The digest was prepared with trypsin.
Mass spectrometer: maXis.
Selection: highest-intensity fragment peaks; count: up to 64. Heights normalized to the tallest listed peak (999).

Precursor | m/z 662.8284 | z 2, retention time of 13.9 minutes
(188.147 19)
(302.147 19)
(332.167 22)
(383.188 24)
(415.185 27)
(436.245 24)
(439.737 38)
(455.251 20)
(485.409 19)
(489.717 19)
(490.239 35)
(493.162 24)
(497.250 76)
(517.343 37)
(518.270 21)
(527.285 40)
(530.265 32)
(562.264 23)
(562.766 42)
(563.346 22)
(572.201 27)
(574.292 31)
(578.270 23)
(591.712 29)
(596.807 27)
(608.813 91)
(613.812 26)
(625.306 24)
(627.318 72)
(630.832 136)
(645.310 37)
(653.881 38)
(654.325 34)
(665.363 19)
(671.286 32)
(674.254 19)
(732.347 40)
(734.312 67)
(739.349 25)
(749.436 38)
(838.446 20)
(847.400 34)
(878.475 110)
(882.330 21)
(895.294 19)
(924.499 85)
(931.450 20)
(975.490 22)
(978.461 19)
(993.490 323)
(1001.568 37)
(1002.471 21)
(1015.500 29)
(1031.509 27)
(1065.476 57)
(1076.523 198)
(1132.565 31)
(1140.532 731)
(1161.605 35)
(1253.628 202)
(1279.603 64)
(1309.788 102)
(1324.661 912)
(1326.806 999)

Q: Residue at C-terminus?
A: Lysine, written K.

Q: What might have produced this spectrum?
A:
1. ALM[+15.9949]DETMKELK - high

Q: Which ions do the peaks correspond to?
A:
| m/z | ion |
|---|---|
| 332.167 | b(3) |
| 439.737 | y(7)²⁺ |
| 490.239 | int(ETMK) |
| 493.162 | int(M[+15.9949]DET) |
| 497.250 | y(8)²⁺ |
| 517.343 | y(4) |
| 562.264 | y(9)-NH3²⁺ |
| 627.318 | y(10)²⁺ |
| 630.832 | p-CH4SO²⁺ |
| 654.325 | p-NH3²⁺ |
| 749.436 | y(6) |
| 878.475 | y(7) |
| 975.490 | y(8)-H2O |
| 993.490 | y(8) |
| 1065.476 | b(9) |
| 1140.532 | y(9) |
| 1253.628 | y(10) |
| 1324.661 | p |

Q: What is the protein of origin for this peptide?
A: Apolipoprotein E (APOE, P02649), residues 80 to 90.

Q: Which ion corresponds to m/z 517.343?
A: m/z 517.343 corresponds to y(4), i.e. the last 4 residues (KELK), charge 1+.

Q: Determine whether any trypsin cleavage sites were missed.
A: No cut occurred after K8, so the count is 1.

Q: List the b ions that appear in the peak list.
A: b3 and b9.